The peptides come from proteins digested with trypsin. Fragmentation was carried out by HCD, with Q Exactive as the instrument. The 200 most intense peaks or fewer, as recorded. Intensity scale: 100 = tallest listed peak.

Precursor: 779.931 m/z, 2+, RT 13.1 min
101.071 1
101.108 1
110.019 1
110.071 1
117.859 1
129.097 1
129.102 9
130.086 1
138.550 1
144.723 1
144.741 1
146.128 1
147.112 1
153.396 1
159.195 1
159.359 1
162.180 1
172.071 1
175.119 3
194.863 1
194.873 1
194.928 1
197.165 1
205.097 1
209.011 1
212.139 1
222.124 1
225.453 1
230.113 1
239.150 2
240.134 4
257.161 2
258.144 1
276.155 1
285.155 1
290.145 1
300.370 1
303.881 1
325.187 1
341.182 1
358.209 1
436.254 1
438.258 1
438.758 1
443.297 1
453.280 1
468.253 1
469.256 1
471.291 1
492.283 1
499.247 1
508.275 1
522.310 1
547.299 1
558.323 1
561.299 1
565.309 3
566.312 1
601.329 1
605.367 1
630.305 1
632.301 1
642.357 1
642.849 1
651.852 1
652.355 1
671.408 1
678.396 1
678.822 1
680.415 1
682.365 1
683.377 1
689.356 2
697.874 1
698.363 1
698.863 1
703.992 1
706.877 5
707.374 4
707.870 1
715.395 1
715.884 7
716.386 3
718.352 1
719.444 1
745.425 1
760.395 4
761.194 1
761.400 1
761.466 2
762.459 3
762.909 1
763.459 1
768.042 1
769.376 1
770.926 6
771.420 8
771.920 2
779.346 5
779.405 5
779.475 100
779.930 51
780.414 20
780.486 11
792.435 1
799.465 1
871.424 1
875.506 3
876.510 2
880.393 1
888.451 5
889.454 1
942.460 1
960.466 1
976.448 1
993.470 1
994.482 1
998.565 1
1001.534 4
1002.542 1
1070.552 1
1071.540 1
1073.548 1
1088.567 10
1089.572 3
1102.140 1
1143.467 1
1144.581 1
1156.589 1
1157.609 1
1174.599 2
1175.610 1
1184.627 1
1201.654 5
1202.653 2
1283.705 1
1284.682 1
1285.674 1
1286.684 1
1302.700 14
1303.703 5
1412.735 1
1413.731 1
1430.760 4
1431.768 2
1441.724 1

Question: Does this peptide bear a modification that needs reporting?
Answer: No modification to report.

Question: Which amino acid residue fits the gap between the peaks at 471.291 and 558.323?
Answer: Difference 87.032, in line with serine (S) (residue mass 87.032).

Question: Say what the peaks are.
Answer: 147.112 y1, 276.155 y2, 561.299 y4, 689.356 y5, 760.395 y6, 888.451 y7, 1001.534 y8, 1088.567 y9, 1201.654 y10, 601.329 y10(2+), 1302.700 y11, 651.852 y11(2+), 1430.760 y12, 715.884 y12(2+), 257.161 b2, 358.209 b3, 471.291 b4, 558.323 b5, 671.408 b6, 799.465 b7, 998.565 b9, 1283.705 b11, 642.357 b11(2+), 1412.735 b12, 706.877 b12(2+), 129.102 y1-H2O, 130.086 y1-NH3, 258.144 y2-H2O, 871.424 y7-NH3, 1070.552 y9-H2O, 1071.540 y9-NH3, 1184.627 y10-NH3, 1284.682 y11-H2O, 1285.674 y11-NH3, 642.849 y11-H2O(2+), 1413.731 y12-NH3, 239.150 b2-H2O, 240.134 b2-NH3, 341.182 b3-NH3, 453.280 b4-H2O, 697.874 b12-H2O(2+), 698.363 b12-NH3(2+), 101.108 a1, 443.297 a4, 770.926 parent-H2O(2+), 771.420 parent-NH3(2+), 779.930 parent(2+), 230.113 int. QT, 101.071 imm. Q, 652.355 y11(2+) M+1, 698.863 b12-NH3(2+) M+1, 707.374 b12(2+) M+1, 707.870 b12(2+) M+2, 716.386 y12(2+) M+1, 761.400 y6 M+1, 771.920 parent-NH3(2+) M+1, 889.454 y7 M+1, 1002.542 y8 M+1, 1089.572 y9 M+1, 1202.653 y10 M+1, 1286.684 y11-NH3 M+1, 1303.703 y11 M+1, 1431.768 y12 M+1

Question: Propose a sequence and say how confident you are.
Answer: KQTLSLQAQREEK (99%)

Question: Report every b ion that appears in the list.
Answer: b2, b3, b4, b5, b6, b7, b9, b11 and b12.